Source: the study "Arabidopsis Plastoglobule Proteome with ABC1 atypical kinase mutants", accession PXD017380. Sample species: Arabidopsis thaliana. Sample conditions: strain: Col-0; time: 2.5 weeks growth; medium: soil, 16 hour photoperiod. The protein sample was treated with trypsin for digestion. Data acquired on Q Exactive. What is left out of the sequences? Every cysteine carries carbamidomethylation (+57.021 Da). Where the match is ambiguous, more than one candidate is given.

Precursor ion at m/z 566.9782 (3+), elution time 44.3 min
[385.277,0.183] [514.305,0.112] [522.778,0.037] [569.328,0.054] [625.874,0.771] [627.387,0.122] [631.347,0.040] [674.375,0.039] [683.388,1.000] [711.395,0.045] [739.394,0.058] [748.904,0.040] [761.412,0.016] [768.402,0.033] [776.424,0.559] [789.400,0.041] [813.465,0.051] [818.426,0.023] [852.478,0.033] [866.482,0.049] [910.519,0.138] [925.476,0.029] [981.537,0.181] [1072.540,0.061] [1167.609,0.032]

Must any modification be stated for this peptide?
Negative.

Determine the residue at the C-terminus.
The residue is arginine (R).

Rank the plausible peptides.
  FWDLRAPWLEPLR (very high)

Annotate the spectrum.
514.305 (y4) | 627.387 (y5 +L) | 813.465 (y6 +W) | 910.519 (y7 +P) | 981.537 (y8 +A) | 569.328 (y9++ +R) | 625.874 (y10++ +L) | 683.388 (y11++ +D) | 776.424 (y12++ +W) | 789.400 (b6) | 1072.540 (b8 +PW) | 674.375 (y11-H2O++) | 1167.609 (b9-H2O) | 761.412 (a6)

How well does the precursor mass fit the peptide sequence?
Compared with the calculated m/z (566.9753), the error amounts to +5.0 ppm.

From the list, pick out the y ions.
y4, y5, y6, y7, y8, y9, y10, y11 and y12.

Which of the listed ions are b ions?
b6 and b8.